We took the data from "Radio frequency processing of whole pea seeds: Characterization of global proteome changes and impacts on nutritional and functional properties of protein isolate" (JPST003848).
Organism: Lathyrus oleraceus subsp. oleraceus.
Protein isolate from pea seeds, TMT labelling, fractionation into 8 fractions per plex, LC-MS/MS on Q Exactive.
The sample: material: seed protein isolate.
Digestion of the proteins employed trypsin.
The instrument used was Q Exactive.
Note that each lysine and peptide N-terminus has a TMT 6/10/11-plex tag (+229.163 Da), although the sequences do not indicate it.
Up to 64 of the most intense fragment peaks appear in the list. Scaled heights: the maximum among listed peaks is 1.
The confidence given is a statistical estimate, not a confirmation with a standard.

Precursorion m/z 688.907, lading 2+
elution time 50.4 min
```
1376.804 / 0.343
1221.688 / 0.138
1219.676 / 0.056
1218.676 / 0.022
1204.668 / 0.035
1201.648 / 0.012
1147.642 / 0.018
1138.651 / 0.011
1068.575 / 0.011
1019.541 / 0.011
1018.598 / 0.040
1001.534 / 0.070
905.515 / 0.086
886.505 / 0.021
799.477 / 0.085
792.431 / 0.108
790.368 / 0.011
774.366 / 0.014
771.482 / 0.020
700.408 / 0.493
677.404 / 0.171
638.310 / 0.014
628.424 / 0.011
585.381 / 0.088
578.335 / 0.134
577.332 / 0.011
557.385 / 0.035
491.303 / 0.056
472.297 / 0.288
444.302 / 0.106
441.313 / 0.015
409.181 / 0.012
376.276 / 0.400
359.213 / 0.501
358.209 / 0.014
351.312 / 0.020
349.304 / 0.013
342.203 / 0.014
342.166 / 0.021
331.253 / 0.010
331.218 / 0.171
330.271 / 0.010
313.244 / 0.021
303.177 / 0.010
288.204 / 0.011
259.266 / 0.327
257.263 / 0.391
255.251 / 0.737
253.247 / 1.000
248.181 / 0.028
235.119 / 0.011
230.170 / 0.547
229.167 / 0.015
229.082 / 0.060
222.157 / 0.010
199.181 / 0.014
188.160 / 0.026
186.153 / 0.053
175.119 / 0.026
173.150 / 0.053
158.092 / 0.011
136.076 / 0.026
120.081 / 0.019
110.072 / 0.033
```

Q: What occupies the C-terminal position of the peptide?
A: K (lysine).

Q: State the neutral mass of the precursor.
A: It is 1375.799 Da, since (m/z − 1.00728) × 2 gives that value.

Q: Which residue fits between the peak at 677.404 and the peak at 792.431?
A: The residue matching the gap of 115.027 is aspartate (D), residue mass 115.027.

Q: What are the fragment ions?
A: 230.17 (cleaved tag), 331.22 (a1), 342.20 (internal IID), 359.21 (b1), 376.28 (y1), 444.30 (a2), 472.30 (b2), 491.30 (y2), 557.39 (a3), 578.34 (y3), 585.38 (b3), 677.40 (y4), 700.41 (b4), 771.48 (a5), 792.43 (y5), 799.48 (b5), 886.51 (b6), 905.52 (y6), 1001.53 (b7), 1018.60 (y7), 1376.80 (precursor)

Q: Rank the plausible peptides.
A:
1. EIIDVSDK: 0.99

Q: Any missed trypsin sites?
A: Count: 0.

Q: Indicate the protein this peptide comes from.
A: Eukaryotic translation initiation factor isoform 4E (eIF4Eiso, A0EXV1, Pisum sativum), residues 177 to 184; number of other genes with the same peptide: 1.

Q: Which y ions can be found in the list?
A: y1, y2, y3, y4, y5, y6 and y7.

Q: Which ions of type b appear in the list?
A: b1, b2, b3, b4, b5, b6 and b7.